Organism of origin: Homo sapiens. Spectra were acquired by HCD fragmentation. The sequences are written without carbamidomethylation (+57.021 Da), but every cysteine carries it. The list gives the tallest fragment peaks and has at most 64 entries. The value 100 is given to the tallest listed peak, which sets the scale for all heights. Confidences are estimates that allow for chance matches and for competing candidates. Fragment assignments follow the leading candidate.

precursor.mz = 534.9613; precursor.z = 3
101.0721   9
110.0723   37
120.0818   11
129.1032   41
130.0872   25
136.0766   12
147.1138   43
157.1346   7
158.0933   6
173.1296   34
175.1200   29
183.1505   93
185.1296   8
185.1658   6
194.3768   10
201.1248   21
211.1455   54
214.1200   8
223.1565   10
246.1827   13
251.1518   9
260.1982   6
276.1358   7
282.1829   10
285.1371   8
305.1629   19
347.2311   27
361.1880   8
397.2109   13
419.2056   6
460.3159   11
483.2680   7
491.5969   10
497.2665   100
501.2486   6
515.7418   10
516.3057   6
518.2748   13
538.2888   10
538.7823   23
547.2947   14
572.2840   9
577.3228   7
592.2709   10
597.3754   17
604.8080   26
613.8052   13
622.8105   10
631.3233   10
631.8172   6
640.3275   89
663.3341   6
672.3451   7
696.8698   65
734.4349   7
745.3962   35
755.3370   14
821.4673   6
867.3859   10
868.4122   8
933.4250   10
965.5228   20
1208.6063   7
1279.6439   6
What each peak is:
y1	147.1138
y2	246.1827
y3	347.2311
y4	460.3159
y5	597.3754
y6	734.4349
y7	821.4673
y9	965.5228
y9^2	483.2680
y10^2	547.2947
y11	1208.6063
y11^2	604.8080
y12	1279.6439
y12^2	640.3275
y13^2	696.8698
y14^2	745.3962
y14^3	497.2665
b2	211.1455
b11^2	572.2840
y1-H2O	129.1032
y1-NH3	130.0872
y10-H2O^2	538.2888
y10-NH3^2	538.7823
y12-H2O^2	631.3233
y12-NH3^2	631.8172
a2	183.1505
LA-CO internal	157.1346
TV-CO internal	173.1296
LA internal	185.1296
TV internal	201.1248
HI-CO internal	223.1565
HI internal	251.1518
PLA internal	282.1829
PLAD internal	397.2109
Imm-Q	101.0721
Imm-H	110.0723
Possible peptides:
1) LPLADQGSSHHITVK: confident, 99%
PTMs: none
Monoisotopic mass: 1601.8526 Da
Mass error: +5.9 ppm
Observed mass: 1601.862 Da
Order not shown by the fragments: G7-S8